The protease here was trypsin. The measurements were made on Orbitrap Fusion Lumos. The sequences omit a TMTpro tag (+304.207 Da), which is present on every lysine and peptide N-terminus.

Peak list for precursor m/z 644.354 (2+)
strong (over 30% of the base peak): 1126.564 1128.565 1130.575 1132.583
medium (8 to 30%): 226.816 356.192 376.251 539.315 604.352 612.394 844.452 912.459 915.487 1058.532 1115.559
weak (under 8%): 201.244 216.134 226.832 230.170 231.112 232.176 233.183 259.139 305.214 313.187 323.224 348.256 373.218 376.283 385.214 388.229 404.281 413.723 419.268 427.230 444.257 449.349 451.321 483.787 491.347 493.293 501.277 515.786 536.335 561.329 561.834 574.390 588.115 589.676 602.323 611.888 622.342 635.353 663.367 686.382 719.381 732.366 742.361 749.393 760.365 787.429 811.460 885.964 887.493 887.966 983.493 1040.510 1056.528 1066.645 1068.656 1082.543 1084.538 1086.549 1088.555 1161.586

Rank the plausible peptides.
AYFTGAPTR - 0.99

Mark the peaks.
259.14 → y2-NH3
305.21 → cleaved tag
348.26 → a1
356.19 → y3-NH3
373.22 → y3
376.25 → b1
427.23 → y4-NH3
444.26 → y4
501.28 → y5
539.32 → b2
602.32 → y6
635.35 → precursor-H2O(2+)
686.38 → b3
732.37 → y7-NH3
749.39 → y7
787.43 → b4
844.45 → b5
887.49 → a6
912.46 → y8
915.49 → b6

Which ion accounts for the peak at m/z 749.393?
m/z 749.393 is assigned as y7, that is, the last 7 residues (FTGAPTR), charge 1+.

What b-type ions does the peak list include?
b1, b2, b3, b4, b5 and b6.

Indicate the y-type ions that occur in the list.
y3, y4, y5, y6, y7 and y8.

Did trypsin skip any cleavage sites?
No, none.